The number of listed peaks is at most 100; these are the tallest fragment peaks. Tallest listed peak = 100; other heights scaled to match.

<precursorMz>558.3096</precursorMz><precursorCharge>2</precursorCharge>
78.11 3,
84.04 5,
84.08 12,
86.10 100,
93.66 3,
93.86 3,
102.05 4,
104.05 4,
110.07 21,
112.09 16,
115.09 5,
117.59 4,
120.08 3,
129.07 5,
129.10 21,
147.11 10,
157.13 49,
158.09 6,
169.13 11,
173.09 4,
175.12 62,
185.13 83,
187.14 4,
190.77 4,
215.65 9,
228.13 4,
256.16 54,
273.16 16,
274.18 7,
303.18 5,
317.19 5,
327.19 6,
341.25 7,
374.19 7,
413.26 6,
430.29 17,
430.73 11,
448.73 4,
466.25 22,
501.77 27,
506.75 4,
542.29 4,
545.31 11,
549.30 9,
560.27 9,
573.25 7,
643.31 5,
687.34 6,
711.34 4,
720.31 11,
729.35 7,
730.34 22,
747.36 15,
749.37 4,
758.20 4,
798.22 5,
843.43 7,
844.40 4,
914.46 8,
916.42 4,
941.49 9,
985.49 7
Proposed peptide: LAAISDDVRR
Estimated confidence: 99%
Theoretical neutral mass: 1114.6095 Da; Error: -4.3 ppm; Matched intensity: 69%; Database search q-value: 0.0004; Neutral mass: 1114.605 Da; Residues whose order the peaks leave open: S5-D6, V8-R9
Annotation:
  86.10 immonium L/I
  185.13 b2
  175.12 y1
  256.16 b3
  157.13 a2
  501.77 y9++
  466.25 y8++
  730.34 y6-NH3
  430.29 y3
  112.09 immonium R-NH3
  747.36 y6
  430.73 y7++
  545.31 y4
  549.30 p-H2O++
  941.49 b9
  914.46 y8-NH3
  729.35 y6-H2O
  374.19 y6++
  985.49 y9-NH3
  843.43 y7-NH3
  158.09 y1-NH3
  413.26 y3-NH3
  643.31 y5-NH3

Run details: Organism(s): Nitrospira moscoviensis. Soluble proteins: bead/sonication lysis, TCA precipitation, urea, DTT/IAM, trypsin, high pH RP fractionation (8 fractions). Membranes: French press, ultracentrifugation, DDM solubilisation, LysC/trypsin/chymotrypsin digests, Oasis HLB. Nano-LC DDA on Q Exactive Plus, duplicate injections. Recorded for this sample: run type: fraction series; strain: M-1; genome: NZ_CP011801.1; material: cells; medium: NOB mineral salts medium with nitrite; setting: membrane bioreactor, steady state; extract: soluble protein fraction, high pH reversed-phase fractionated; fraction: high pH fraction 2. Protease: trypsin.